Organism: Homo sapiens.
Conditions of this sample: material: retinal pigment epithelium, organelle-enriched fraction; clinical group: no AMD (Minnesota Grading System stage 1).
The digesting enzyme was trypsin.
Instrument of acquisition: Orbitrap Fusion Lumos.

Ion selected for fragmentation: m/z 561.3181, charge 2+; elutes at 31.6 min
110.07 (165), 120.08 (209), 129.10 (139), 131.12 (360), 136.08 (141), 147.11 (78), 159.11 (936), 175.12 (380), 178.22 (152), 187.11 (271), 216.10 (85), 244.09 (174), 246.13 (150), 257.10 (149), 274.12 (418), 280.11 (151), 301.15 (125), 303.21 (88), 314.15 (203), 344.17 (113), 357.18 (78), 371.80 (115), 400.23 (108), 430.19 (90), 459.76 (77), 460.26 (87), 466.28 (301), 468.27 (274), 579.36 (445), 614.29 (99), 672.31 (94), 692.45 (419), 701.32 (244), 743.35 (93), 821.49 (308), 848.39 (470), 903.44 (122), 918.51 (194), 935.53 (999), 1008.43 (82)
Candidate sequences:
- SVNELIYKR: 99%
Modifications: none | Formula: C50H84N14O15 | Theoretical neutral mass: 1120.6241 Da | Intensity explained: 60% | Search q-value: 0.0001 | From protein: Large ribosomal subunit protein uL30 (RPL7, P18124) | Location: 149-157 | Protein's organism: Homo sapiens | Measured neutral mass: 1120.622 Da | Order taken from the database: S1-V2
Fragment matches: 136.08: Imm-Y, 159.11: a2, 175.12: y1, 187.11: b2, 216.10: NE-CO internal, 244.09: NE internal, 301.15: b3, 303.21: y2, 357.18: NEL internal, 430.19: b4, 459.76: y7-NH3++, 460.26: y7-NH3++ M+1, 466.28: y3, 468.27: y7++, 579.36: y4, 692.45: y5, 821.49: y6, 918.51: y7-NH3, 935.53: y7